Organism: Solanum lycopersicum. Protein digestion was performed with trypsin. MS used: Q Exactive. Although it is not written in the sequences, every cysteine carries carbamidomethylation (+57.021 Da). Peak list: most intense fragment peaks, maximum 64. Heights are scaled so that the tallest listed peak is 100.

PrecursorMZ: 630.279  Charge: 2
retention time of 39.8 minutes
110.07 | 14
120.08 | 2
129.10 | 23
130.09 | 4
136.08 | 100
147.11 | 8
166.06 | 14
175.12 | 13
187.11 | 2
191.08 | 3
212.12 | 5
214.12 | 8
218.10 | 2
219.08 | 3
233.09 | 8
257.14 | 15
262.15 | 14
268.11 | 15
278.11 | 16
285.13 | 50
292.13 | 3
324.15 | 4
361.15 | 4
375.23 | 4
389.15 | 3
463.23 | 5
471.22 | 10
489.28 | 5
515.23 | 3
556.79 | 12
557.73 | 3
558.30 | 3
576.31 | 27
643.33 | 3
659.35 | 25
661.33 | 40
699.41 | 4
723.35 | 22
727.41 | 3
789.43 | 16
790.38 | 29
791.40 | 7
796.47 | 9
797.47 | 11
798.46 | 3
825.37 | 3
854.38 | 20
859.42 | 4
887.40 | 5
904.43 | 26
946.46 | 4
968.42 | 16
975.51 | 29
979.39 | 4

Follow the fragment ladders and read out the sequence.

The precursor ion at m/z 630.279 carries charge 2+, so its neutral mass is 1258.543 Da.

y ladder (C-terminus first), start = water + proton (19.018):
y1 175.12: +156.10 = R
y2 262.15: +87.03 = S
y3 375.23: +113.08 = L/I
y4 489.28: +114.05 = N
y5 576.31: +87.03 = S
y6 723.35: +147.04 = M(+15.99)
y7 854.38: +131.03 = M
y8 968.42: +114.04 = N
Subtract the last y ion from the whole peptide (MH+): 291.13 = possibly Q + Y

Sequence with mass gaps: (291.13 Da)NMM[Oxidation]SNLSR. L is written for L/I.

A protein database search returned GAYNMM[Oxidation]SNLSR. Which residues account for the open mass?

GAY accounts for the 291.13 gap (calc. 291.122).
Total: 1258.543 Da calculated, 1258.543 Da from the precursor.

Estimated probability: 98%
Annotation: Imm-Y 136.08, y1 175.12, y2 262.15, b3 292.13, y3 375.23, b4-NH3 389.15, y4 489.28, y9-NH3++ 557.73, y5-H2O 558.30, y5 576.31, y6-CH4SO 659.35, y6 723.35, y7-CH4SO 790.38, y7 854.38, y8-CH4SO 904.43, y8 968.42